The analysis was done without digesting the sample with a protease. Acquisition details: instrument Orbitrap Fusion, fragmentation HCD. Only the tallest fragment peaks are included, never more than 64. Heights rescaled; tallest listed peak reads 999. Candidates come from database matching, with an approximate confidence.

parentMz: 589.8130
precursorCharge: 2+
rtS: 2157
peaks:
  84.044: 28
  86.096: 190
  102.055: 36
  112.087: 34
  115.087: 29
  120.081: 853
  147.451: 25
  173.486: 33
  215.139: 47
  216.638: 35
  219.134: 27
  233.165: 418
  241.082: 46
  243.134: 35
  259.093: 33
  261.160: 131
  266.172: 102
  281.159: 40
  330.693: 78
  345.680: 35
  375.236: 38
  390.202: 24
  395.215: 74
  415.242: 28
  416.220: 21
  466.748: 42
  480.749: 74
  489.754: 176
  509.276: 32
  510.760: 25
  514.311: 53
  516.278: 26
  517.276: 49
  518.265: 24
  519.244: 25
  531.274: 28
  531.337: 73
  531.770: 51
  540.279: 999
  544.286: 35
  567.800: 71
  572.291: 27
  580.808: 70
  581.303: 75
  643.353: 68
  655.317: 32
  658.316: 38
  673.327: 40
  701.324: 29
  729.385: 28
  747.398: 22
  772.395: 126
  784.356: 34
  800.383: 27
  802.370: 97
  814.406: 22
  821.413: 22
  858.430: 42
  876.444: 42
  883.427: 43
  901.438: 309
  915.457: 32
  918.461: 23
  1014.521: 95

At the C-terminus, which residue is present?
V, valine.

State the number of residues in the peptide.
It contains 9 residues.

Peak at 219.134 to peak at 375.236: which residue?
A difference of 156.102 is observed; it matches arginine (R), residue mass 156.101.

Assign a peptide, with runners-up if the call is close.
- FLEEERRTV [99%]

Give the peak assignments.
imm. E-H2O (84.044), imm. L/I (86.096), imm. E (102.055), imm. R-NH3 (112.087), imm. F (120.081), internal LE-CO (215.139), y2 (219.134), a2 (233.165), internal EE-H2O (241.082), internal LE (243.134), internal EE (259.093), b2 (261.160), y4++ (266.172), y5++ (330.693), y3 (375.236), b3 (390.202), y6++ (395.215), b7++ (480.749), y4-NH3 (514.311), y8++ (516.278), b4 (519.244), b8++ (531.274), y4 (531.337), parent-H2O++ (580.808), parent-NH3++ (581.303), y5-NH3 (643.353), y6-NH3 (772.395), y7-NH3 (901.438), y7 (918.461), y8-NH3 (1014.521)

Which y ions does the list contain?
y2, y3, y4, y5, y6, y7 and y8.

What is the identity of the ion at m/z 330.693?
The peak at m/z 330.693 belongs to y5++, i.e. the last 5 residues (ERRTV), charge 2+.

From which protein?
Paraneoplastic antigen Ma3 (PNMA3, Q9UL41), residues 109 to 117.